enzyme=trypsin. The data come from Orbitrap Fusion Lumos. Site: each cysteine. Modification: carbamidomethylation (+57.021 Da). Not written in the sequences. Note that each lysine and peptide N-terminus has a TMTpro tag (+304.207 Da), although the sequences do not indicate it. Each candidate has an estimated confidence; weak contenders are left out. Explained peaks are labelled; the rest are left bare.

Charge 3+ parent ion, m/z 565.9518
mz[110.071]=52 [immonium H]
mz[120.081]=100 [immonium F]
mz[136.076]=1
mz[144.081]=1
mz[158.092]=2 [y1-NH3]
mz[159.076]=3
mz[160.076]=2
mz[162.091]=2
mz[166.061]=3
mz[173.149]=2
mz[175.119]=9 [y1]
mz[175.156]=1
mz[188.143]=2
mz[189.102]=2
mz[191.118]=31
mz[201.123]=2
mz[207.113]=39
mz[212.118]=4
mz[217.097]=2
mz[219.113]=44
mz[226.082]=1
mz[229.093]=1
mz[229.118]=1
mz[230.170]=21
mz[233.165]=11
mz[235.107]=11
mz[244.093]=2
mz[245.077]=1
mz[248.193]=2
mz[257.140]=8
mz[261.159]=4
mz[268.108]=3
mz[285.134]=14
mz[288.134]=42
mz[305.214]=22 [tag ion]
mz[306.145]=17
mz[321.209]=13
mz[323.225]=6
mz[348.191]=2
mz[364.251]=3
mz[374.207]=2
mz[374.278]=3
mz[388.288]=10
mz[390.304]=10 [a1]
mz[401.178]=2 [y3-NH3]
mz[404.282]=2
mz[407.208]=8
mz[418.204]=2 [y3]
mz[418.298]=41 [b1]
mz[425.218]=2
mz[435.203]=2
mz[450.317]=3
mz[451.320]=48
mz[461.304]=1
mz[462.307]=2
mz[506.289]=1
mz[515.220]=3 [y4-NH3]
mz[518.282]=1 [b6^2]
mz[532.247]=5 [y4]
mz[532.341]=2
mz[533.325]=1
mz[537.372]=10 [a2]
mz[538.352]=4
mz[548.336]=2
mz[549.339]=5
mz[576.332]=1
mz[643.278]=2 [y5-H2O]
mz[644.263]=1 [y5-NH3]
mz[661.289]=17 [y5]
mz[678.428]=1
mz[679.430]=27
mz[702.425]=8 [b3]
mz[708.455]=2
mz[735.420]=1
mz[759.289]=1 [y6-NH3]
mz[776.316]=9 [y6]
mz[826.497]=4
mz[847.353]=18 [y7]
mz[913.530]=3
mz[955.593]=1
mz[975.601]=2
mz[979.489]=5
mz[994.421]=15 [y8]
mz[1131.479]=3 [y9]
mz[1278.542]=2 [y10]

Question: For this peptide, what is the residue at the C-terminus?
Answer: Arginine [R].

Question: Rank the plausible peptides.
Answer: LFHFADENNER
How sure: 99%

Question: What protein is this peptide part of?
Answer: Translocating chain-associated membrane protein 2 (Tram2, Q924Z5), residues 233 to 243.